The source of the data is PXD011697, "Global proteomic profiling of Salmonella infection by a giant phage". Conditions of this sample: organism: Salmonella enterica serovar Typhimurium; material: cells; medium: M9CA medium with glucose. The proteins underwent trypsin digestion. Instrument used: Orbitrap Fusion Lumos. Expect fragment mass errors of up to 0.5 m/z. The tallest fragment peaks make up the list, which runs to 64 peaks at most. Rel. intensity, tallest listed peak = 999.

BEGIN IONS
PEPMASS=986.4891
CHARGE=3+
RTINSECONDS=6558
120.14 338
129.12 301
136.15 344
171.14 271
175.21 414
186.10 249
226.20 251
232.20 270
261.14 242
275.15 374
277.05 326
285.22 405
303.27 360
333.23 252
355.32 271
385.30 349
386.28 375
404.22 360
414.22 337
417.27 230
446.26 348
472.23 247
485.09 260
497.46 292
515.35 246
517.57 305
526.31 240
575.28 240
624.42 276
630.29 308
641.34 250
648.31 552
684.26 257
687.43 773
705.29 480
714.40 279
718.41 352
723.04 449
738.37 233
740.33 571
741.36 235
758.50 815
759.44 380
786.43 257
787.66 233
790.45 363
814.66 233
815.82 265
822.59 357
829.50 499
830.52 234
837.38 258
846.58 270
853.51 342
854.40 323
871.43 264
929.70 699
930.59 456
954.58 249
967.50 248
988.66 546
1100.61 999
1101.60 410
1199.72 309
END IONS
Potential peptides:
1. DYPQHVINC(+57.02)GIM(+15.99)EANVIGTAAGLALTGR (prob. 99%)
Elemental formula: C126H205N37O41S2 | Theoretical neutral mass: 2956.4535 Da | Precursor mass error: -2.7 ppm | Share of listed intensity explained: 44% | Bond coverage: 16 of 27 | Neutral mass: 2956.445 Da | Order not shown by the fragments: D1-H5, C9-M12, E13-N15, I17-G18, L23-A24
Ions assigned:
136.15 imm Y
175.21 y1
232.20 y2
261.14 b2-H2O
333.23 y3
446.26 y4
630.29 y6
641.34 b5
687.43 y7
723.04 b12(2+)
740.33 b6
741.36 b6+i
758.50 y8
759.44 y8+i
829.50 y9
830.52 y9+i
853.51 b7
929.70 b16(2+)
930.59 y10
967.50 b8
1100.61 y12
1101.60 y12+i
1199.72 y13